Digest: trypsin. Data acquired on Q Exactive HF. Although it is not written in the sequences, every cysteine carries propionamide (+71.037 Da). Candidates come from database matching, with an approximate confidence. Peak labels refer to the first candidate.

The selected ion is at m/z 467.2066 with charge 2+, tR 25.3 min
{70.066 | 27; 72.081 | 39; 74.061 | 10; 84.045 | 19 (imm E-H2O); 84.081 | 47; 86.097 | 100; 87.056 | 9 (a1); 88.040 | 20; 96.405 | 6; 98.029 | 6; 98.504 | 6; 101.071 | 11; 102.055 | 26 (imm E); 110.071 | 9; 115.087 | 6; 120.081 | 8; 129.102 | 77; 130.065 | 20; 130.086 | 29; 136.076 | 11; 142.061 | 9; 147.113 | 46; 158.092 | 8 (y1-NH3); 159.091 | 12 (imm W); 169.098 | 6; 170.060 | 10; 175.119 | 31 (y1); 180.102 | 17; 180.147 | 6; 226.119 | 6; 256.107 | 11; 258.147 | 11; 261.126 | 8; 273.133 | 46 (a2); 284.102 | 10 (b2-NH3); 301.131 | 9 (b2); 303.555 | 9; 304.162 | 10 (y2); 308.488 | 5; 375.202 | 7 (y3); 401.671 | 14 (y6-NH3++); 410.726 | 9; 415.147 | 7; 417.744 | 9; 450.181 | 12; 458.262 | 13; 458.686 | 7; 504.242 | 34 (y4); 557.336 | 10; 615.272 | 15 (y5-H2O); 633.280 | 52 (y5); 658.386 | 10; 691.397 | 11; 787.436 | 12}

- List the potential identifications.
  NWEEAER
Confidence: very high, 99%
Runners-up: none in contention

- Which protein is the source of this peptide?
  Lymphocyte antigen 75 (LY75, E1BC77), residues 671 to 677; the same sequence is also encoded elsewhere (other genes: 1).

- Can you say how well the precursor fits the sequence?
  Error -0.2 ppm vs. calculated m/z 467.2067.

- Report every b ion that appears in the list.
  b2.

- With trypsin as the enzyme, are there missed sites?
  None present.